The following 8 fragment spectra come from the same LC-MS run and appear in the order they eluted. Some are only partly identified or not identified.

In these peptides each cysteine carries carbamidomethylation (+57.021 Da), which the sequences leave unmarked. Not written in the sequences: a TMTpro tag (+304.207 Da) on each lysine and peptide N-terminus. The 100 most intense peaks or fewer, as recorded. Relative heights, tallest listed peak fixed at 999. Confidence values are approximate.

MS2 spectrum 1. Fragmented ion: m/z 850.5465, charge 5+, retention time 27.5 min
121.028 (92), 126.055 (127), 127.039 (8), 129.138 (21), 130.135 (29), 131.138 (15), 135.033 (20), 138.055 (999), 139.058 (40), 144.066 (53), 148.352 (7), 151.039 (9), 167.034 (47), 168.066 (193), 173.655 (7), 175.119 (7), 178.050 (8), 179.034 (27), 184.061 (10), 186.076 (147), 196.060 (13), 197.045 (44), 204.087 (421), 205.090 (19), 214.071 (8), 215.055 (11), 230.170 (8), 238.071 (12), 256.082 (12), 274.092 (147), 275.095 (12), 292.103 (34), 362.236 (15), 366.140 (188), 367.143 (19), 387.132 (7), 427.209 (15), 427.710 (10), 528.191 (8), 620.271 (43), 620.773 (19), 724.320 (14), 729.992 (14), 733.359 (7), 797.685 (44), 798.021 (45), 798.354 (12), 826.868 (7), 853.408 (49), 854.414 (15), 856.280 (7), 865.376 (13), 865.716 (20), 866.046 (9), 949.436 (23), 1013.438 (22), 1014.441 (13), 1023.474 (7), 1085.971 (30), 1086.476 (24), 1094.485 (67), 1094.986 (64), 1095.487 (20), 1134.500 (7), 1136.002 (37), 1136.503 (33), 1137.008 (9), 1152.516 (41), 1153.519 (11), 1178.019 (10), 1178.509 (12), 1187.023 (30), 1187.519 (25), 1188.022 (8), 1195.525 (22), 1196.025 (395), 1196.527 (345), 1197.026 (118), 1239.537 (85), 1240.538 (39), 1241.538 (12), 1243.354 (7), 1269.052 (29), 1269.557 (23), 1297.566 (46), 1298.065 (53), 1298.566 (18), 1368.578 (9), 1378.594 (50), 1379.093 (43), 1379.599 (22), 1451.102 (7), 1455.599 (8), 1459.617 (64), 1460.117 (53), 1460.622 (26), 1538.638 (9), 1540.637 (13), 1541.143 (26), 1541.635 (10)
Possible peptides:
  GPN(+2059.73)CSEPECPGNCHLR via the M+1 peak	90%
Modified residues: an N-glycan of composition HexNAc4Hex5Fuc1NeuAc1 on N3
Formula: C160[13C]7H268N32[15N]2O87S3
Calculated monoisotopic mass: 4246.6930 Da
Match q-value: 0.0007
Fragment assignments: tag reporter (129.138), tag reporter (130.135), tag reporter (131.138), HexNAc fragment (138.055), HexNAc fragment+i (139.058), HexNAc fragment (144.066), HexNAc-2H2O (168.066), HexNAc-H2O (186.076), HexNAc (204.087), HexNAc+i (205.090), NeuAc-H2O (274.092), NeuAc-H2O+i (275.095), NeuAc (292.103), b1 (362.236), HexHexNAc (366.140), HexHexNAc+i (367.143), internal-PEC (387.132), y7^2 (427.209), y7^2+i (427.710), y10^2 (620.271), y10^2+i (620.773), Y0^3 (729.992), Y1^3 (797.685), Y1^3+i (798.021), Y1^3+2i (798.354), y7 (853.408), y7+i (854.414), Y2^3 (865.376), Y2^3+i (865.716), Y2^3+2i (866.046), b6 (949.436), y8 (1013.438), y8+i (1014.441), Y0^2 (1094.485), Y0^2+i (1094.986), Y0^2+2i (1095.487), Y1^2 (1196.025), Y1^2+i (1196.527), Y1^2+2i (1197.026), y10 (1239.537), y10+i (1240.538), y10+2i (1241.538), Y1+Fuc^2 (1269.052), Y1+Fuc^2+i (1269.557), Y2^2 (1297.566), Y2^2+i (1298.065), Y2^2+2i (1298.566), Y3^2 (1378.594), Y3^2+i (1379.093), Y3^2+2i (1379.599), Y4^2 (1459.617), Y4^2+i (1460.117), Y4^2+2i (1460.622), Y5^2 (1540.637), Y5^2+i (1541.143), Y5^2+2i (1541.635)

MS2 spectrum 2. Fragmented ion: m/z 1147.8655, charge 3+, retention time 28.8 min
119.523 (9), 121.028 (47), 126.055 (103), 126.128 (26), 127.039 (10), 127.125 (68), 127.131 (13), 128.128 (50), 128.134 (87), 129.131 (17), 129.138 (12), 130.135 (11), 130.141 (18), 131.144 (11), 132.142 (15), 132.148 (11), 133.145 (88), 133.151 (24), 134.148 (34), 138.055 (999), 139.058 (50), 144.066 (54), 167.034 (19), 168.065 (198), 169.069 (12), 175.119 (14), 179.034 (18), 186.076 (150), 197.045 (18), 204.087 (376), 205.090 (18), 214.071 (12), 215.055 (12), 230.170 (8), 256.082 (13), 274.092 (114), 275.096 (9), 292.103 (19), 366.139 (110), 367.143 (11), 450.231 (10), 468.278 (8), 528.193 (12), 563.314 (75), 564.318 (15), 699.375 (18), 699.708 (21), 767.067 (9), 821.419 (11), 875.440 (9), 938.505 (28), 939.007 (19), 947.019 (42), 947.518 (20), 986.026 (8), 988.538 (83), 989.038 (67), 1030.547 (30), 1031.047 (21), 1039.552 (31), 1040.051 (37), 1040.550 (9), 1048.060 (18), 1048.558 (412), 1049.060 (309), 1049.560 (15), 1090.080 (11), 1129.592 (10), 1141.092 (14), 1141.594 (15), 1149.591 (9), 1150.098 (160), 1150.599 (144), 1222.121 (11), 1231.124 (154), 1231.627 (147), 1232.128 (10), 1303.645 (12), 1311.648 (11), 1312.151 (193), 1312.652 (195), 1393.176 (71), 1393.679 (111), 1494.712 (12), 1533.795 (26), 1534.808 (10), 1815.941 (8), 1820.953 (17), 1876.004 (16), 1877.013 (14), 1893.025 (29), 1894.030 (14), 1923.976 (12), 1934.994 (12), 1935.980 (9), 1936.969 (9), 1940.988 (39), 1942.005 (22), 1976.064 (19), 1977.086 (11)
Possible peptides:
  YKN(+1548.54)NSDISSTR	90%
Modified residues: an N-glycan of composition HexNAc3Hex4NeuAc1 on N3
Formula: C127[13C]14H231N23[15N]4O70
Calculated monoisotopic mass: 3440.5697 Da
Mass error: +1.4 ppm
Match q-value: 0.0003
Fragment assignments: tag reporter (126.128), tag reporter (127.125), tag reporter (127.131), tag reporter (128.128), tag reporter (128.134), tag reporter (129.131), tag reporter (129.138), tag reporter (130.135), tag reporter (130.141), tag reporter (131.144), tag reporter (132.142), tag reporter (132.148), tag reporter (133.145), tag reporter (133.151), tag reporter (134.148), HexNAc fragment (138.055), HexNAc fragment+i (139.058), HexNAc fragment (144.066), HexNAc-2H2O (168.065), HexNAc-2H2O+i (169.069), y1 (175.119), HexNAc-H2O (186.076), HexNAc (204.087), HexNAc+i (205.090), NeuAc-H2O (274.092), NeuAc-H2O+i (275.096), NeuAc (292.103), HexHexNAc (366.139), HexHexNAc+i (367.143), y4 (450.231), Hex2HexNAc (528.193), y5 (563.314), y5+i (564.318), Y1^3 (699.375), Y1^3+i (699.708), Y0^2 (947.019), Y0^2+i (947.518), Y1^2 (1048.558), Y1^2+i (1049.060), Y1^2+2i (1049.560), Y2^2 (1150.098), Y2^2+i (1150.599), Y3^2 (1231.124), Y3^2+i (1231.627), Y3^2+2i (1232.128), Y4^2 (1312.151), Y4^2+i (1312.652), Y5^2 (1393.176), Y5^2+i (1393.679), Y0 (1893.025), Y0+i (1894.030)

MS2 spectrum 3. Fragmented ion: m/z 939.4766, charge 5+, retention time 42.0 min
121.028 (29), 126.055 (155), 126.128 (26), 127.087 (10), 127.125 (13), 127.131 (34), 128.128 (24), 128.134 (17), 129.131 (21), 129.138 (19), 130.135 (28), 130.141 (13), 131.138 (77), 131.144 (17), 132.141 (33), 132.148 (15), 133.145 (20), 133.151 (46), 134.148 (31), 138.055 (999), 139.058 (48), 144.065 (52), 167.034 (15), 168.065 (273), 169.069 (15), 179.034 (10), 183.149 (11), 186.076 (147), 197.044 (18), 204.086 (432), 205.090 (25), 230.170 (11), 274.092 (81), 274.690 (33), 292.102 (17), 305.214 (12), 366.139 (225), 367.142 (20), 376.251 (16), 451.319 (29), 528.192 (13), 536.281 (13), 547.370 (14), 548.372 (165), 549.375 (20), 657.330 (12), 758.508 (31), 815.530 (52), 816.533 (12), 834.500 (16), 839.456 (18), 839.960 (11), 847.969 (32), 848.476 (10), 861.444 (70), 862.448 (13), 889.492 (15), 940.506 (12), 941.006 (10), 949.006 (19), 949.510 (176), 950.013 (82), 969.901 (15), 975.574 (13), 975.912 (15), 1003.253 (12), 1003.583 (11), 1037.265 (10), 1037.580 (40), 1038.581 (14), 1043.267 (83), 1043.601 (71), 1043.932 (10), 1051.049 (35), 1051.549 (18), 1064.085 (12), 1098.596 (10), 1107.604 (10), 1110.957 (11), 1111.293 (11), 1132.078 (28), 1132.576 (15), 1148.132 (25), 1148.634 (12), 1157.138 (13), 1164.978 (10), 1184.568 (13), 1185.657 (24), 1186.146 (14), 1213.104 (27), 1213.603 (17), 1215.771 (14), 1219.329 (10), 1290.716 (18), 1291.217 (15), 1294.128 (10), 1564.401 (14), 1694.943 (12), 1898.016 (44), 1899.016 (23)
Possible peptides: unknown

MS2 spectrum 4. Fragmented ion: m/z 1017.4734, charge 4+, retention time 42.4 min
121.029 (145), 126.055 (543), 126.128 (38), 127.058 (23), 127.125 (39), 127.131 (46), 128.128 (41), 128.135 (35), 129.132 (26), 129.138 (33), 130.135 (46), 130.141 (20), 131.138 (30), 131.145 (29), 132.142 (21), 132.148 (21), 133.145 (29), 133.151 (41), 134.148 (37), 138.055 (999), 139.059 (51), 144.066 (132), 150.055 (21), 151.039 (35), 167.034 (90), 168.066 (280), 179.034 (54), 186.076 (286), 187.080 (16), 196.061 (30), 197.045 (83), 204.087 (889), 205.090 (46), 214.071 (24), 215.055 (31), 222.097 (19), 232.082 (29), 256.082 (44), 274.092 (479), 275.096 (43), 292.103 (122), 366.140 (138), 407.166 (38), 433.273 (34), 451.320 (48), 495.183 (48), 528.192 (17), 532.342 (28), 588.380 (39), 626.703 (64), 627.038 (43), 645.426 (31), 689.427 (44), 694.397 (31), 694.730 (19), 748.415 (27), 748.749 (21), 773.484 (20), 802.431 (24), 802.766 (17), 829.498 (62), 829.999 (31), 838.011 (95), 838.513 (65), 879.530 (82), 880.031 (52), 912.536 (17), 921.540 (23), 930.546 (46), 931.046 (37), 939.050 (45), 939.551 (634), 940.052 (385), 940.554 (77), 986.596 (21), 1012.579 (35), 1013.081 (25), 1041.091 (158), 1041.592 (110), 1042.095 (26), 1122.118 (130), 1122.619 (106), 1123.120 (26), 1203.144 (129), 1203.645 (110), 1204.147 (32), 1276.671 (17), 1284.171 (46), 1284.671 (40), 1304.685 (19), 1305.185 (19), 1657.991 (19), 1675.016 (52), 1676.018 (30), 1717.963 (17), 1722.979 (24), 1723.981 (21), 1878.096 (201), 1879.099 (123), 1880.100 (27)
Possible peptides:
  QVIQN(+2391.86)VTHK	90%
Modified residues: an N-glycan of composition HexNAc5Hex4Fuc1NeuAc2 on N5
Formula: C154[13C]14H278N24[15N]4O85
Calculated monoisotopic mass: 4065.8643 Da
Mass error: +0.1 ppm
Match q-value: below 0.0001
Fragment assignments: tag reporter (126.128), tag reporter (127.125), tag reporter (127.131), tag reporter (128.128), tag reporter (128.135), tag reporter (129.132), tag reporter (129.138), tag reporter (130.135), tag reporter (130.141), tag reporter (131.138), tag reporter (131.145), tag reporter (132.142), tag reporter (132.148), tag reporter (133.145), tag reporter (133.151), tag reporter (134.148), HexNAc fragment (138.055), HexNAc fragment+i (139.059), HexNAc fragment (144.066), HexNAc-2H2O (168.066), HexNAc-H2O (186.076), HexNAc-H2O+i (187.080), HexNAc (204.087), HexNAc+i (205.090), NeuAc-H2O (274.092), NeuAc-H2O+i (275.096), NeuAc (292.103), HexHexNAc (366.140), b1 (433.273), y1 (451.320), Hex2HexNAc (528.192), b2 (532.342), y2 (588.380), Y1^3 (626.703), Y1^3+i (627.038), b3 (645.426), y3 (689.427), Y2^3 (694.397), Y2^3+i (694.730), Y3^3 (748.415), Y3^3+i (748.749), b4 (773.484), Y4^3 (802.431), Y4^3+i (802.766), Y0^2 (838.011), Y0^2+i (838.513), Y1^2 (939.551), Y1^2+i (940.052), Y1^2+2i (940.554), b6 (986.596), y6-H2O (1012.579), Y2^2 (1041.091), Y2^2+i (1041.592), Y2^2+2i (1042.095), Y3^2 (1122.118), Y3^2+i (1122.619), Y3^2+2i (1123.120), Y4^2 (1203.144), Y4^2+i (1203.645), Y4^2+2i (1204.147), Y5^2 (1284.171), Y5^2+i (1284.671), Y0 (1675.016), Y0+i (1676.018), Y1 (1878.096), Y1+i (1879.099), Y1+2i (1880.100)

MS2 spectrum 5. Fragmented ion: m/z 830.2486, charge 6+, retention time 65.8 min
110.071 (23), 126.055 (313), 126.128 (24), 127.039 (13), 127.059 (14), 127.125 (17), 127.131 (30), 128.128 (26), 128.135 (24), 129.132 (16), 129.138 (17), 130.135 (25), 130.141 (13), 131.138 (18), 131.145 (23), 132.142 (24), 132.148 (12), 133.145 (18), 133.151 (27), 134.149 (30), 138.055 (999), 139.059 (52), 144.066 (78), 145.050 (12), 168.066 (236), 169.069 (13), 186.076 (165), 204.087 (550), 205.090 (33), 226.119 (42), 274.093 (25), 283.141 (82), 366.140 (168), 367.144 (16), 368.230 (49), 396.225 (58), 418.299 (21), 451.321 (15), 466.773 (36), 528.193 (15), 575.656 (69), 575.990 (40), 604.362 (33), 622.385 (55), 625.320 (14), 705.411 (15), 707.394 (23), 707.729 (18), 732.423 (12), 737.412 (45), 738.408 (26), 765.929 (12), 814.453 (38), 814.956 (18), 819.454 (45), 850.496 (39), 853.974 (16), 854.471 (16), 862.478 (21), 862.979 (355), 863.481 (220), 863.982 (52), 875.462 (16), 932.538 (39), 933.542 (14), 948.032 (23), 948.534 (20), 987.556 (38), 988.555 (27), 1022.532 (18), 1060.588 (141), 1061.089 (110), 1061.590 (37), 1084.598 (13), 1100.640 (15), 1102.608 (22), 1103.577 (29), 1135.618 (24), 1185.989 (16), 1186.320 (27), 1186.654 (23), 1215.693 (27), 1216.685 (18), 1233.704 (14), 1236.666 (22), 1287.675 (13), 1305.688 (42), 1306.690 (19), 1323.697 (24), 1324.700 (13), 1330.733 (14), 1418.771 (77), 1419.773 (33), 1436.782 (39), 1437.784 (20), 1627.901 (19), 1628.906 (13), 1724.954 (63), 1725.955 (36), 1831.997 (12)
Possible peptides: not identified

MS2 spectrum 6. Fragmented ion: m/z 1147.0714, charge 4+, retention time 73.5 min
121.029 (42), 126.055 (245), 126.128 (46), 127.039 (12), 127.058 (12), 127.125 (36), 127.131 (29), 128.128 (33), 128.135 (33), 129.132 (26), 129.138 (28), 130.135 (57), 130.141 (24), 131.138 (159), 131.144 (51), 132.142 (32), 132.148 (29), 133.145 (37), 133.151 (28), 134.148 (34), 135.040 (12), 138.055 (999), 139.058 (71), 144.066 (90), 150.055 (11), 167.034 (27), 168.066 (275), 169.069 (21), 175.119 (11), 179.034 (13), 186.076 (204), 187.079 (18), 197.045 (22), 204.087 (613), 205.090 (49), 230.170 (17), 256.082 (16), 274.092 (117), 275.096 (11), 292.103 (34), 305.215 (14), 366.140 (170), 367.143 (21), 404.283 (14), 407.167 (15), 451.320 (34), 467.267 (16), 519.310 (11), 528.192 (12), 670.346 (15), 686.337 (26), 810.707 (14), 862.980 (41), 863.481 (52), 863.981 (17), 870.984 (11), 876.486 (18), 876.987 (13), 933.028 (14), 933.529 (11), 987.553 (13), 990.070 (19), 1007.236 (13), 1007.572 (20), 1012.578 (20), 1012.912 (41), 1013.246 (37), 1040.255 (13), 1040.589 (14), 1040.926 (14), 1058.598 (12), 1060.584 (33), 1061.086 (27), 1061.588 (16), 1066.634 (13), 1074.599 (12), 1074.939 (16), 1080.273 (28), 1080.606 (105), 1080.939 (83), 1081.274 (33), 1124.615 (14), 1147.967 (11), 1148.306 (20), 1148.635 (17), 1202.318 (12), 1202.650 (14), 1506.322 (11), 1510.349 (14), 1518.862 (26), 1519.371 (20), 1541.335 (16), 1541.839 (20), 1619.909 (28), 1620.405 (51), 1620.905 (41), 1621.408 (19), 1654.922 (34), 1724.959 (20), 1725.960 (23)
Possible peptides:
  VDKDLQSLEDILHQVEN(+1548.54)K via the M+1 peak	90%
Modified residues: an N-glycan of composition HexNAc3Hex4NeuAc1 on N17
Formula: C174[13C]21H322N32[15N]6O85
Calculated monoisotopic mass: 4583.2569 Da
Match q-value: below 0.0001
Fragment assignments: tag reporter (126.128), tag reporter (127.125), tag reporter (127.131), tag reporter (128.128), tag reporter (128.135), tag reporter (129.132), tag reporter (129.138), tag reporter (130.135), tag reporter (130.141), tag reporter (131.138), tag reporter (131.144), tag reporter (132.142), tag reporter (132.148), tag reporter (133.145), tag reporter (133.151), tag reporter (134.148), HexNAc fragment (138.055), HexNAc fragment+i (139.058), HexNAc fragment (144.066), HexNAc-2H2O (168.066), HexNAc-2H2O+i (169.069), HexNAc-H2O (186.076), HexNAc-H2O+i (187.079), HexNAc (204.087), HexNAc+i (205.090), NeuAc-H2O (274.092), NeuAc-H2O+i (275.096), NeuAc (292.103), tag ion (305.215), HexHexNAc (366.140), HexHexNAc+i (367.143), b1 (404.283), y1 (451.320), y9^3 (467.267), b2 (519.310), Hex2HexNAc (528.192), b10^2 (876.486), b10^2+i (876.987), b11^2 (933.028), b11^2+i (933.529), Y0^3 (1012.578), Y0^3+i (1012.912), Y0^3+2i (1013.246), y6 (1058.598), b4 (1066.634), Y1^3 (1080.273), Y1^3+i (1080.606), Y1^3+2i (1080.939), Y1^3+3i (1081.274), b9-NH3 (1619.909), b9-NH3+i (1620.905)

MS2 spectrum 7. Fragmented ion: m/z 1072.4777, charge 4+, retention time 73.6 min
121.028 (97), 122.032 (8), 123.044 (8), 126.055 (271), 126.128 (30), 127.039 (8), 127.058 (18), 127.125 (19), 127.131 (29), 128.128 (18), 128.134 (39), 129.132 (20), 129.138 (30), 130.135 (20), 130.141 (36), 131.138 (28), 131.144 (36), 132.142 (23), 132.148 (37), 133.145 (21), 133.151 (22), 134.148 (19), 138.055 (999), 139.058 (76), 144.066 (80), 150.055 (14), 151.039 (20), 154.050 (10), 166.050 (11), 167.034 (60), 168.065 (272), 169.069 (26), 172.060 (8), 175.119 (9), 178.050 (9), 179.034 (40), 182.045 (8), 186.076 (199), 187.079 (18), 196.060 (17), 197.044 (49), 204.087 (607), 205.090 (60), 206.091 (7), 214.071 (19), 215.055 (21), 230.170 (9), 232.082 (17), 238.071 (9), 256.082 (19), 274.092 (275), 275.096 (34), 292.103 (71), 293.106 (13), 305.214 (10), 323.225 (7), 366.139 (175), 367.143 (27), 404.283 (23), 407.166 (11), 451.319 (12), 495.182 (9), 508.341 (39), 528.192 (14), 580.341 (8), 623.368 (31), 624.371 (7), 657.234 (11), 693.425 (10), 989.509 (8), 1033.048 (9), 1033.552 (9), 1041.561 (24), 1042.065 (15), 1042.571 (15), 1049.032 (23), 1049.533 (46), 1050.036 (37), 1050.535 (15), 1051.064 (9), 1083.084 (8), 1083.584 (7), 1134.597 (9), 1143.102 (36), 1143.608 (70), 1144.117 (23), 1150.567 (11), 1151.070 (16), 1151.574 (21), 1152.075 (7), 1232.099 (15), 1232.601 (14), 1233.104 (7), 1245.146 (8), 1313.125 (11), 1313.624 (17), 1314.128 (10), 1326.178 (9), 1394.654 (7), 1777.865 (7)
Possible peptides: no confident match

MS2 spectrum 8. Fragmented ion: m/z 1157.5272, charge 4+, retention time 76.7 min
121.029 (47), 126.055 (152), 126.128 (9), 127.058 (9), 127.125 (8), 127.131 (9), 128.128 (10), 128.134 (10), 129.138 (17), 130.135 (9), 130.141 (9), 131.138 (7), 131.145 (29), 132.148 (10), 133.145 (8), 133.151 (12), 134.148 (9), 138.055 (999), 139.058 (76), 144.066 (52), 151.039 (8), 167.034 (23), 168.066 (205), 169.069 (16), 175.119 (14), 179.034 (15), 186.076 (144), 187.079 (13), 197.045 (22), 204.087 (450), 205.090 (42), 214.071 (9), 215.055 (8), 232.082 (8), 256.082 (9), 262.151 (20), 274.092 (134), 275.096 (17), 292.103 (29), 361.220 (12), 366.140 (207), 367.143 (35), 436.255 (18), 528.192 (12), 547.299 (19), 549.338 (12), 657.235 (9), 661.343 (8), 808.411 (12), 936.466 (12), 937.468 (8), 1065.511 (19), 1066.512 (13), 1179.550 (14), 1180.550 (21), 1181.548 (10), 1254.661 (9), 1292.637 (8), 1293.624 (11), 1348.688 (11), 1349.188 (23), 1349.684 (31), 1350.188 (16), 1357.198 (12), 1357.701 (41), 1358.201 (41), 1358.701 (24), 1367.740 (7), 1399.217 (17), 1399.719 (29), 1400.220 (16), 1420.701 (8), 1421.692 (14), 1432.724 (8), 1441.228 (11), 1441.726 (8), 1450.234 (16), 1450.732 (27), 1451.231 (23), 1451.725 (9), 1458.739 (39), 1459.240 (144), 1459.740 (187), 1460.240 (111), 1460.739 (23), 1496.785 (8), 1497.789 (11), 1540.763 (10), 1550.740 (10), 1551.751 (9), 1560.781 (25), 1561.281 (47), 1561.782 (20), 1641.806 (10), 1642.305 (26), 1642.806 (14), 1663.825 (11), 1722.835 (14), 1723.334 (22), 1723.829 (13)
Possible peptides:
  MLN(+1913.68)TSSLLEQLNEQFNWVSR	90%
Modified residues: an N-glycan of composition HexNAc4Hex5NeuAc1 on N3
Formula: C186[13C]7H309N35[15N]2O90S
Calculated monoisotopic mass: 4626.0636 Da
Mass error: +3.5 ppm
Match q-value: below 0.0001
Fragment assignments: tag reporter (126.128), tag reporter (127.125), tag reporter (127.131), tag reporter (128.128), tag reporter (128.134), tag reporter (129.138), tag reporter (130.135), tag reporter (130.141), tag reporter (131.138), tag reporter (131.145), tag reporter (132.148), tag reporter (133.145), tag reporter (133.151), tag reporter (134.148), HexNAc fragment (138.055), HexNAc fragment+i (139.058), HexNAc fragment (144.066), HexNAc-2H2O (168.066), HexNAc-2H2O+i (169.069), y1 (175.119), HexNAc-H2O (186.076), HexNAc-H2O+i (187.079), HexNAc (204.087), HexNAc+i (205.090), y2 (262.151), NeuAc-H2O (274.092), NeuAc-H2O+i (275.096), NeuAc (292.103), y3 (361.220), HexHexNAc (366.140), HexHexNAc+i (367.143), b1 (436.255), Hex2HexNAc (528.192), y4 (547.299), b2 (549.338), y6 (808.411), y7 (936.466), y7+i (937.468), y8 (1065.511), y8+i (1066.512), y9 (1179.550), Y0^2 (1357.198), Y1^2 (1458.739)

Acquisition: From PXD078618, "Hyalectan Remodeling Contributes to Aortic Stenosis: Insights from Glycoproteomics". Sample species: Homo sapiens. Conditions of this sample: material: aortic valve leaflet; extract: guanidine HCl extract, glycopeptide enriched (HILIC-Z); multiplexed groups: control valve, noncalcified and calcified regions of diseased valve, pooled reference. Digestion was done with trypsin. Instrument: Orbitrap Ascend; fragmentation: HCD.